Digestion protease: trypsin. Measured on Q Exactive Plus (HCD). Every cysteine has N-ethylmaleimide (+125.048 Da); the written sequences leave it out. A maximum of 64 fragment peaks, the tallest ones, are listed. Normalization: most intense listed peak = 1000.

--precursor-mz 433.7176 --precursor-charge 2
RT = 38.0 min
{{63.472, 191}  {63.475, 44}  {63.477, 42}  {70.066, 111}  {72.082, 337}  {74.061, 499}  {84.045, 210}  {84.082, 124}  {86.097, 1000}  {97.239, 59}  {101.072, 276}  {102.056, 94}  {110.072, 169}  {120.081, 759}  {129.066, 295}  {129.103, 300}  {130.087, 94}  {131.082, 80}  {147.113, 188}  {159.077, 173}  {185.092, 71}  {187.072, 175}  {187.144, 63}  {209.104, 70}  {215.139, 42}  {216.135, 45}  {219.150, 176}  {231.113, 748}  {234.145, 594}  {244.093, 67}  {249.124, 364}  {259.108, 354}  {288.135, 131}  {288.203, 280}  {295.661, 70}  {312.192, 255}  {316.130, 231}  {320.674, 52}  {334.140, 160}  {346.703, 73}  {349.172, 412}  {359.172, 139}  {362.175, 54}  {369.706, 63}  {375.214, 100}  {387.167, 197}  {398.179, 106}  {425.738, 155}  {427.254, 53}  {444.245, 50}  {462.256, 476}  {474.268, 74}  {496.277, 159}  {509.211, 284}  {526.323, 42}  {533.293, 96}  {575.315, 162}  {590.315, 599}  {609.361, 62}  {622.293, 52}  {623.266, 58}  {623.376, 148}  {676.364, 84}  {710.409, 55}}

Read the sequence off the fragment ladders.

With m/z 433.7176 and charge 2+, the precursor has a neutral mass of 865.421 Da.

y series from the C-terminal end, starting value H2O + H+ (19.018):
y1 147.113: +128.095 = K
y2 234.145: +87.032 = S
y3 349.172: +115.027 = D
y4 462.256: +113.084 = L/I
y5 533.293: +71.037 = A
y6 590.315: +57.022 = G
Delta (MH+ - last y): 276.11 = possibly E + F

What the steps support is [276.11]GALDSK; they leave the rest open. L stands for leucine or isoleucine, which have the same mass.

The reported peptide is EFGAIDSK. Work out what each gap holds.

276.11: EF, 276.111 by calculation
Whole peptide: calculated 865.418 Da, measured 865.421.

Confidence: very strong, 99%
Identified fragments: 84.05 is imm(E-H2O) | 84.08 is imm(K-NH3) | 86.10 is imm(L/I) | 101.07 is GA-CO internal | 102.06 is a1 | 120.08 is imm(F) | 129.07 is GA internal | 129.10 is y1-H2O | 130.09 is y1-NH3 | 147.11 is y1 | 216.14 is y2-H2O | 234.15 is y2 | 249.12 is a2 | 259.11 is b2-H2O | 295.66 is y6(2+) | 316.13 is b3-H2O | 334.14 is b3 | 349.17 is y3 | 387.17 is b4-H2O | 444.25 is y4-H2O | 462.26 is y4 | 533.29 is y5 | 590.32 is y6